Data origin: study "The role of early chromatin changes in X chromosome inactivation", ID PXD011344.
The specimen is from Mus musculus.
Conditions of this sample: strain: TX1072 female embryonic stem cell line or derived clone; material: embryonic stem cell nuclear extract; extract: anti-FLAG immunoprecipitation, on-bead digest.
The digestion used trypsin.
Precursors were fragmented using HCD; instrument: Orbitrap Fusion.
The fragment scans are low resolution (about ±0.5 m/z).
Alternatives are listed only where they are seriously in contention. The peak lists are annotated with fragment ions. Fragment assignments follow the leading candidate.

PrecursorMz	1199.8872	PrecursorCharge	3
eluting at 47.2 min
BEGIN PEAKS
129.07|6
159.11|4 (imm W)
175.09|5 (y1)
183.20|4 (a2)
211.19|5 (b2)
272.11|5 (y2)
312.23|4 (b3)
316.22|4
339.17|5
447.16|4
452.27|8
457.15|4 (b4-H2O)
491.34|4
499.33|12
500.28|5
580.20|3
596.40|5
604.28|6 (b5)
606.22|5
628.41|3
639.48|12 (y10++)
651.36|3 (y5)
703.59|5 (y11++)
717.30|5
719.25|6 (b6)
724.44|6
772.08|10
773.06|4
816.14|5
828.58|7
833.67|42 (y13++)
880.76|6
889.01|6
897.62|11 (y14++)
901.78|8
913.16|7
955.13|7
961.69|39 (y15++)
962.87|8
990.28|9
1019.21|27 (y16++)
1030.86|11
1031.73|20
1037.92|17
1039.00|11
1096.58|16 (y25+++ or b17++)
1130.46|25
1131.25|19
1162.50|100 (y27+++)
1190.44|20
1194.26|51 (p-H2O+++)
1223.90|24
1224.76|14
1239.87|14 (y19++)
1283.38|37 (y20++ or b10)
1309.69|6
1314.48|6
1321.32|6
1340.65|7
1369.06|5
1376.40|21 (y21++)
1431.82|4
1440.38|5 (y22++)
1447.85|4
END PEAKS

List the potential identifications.
IPTYEDQWSYYDDKQPYQPRPFENQHPR (prob. 0.99)

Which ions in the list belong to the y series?
y1, y2, y5, y10, y11, y13, y14, y15, y16, y19, y21, y22 and y27.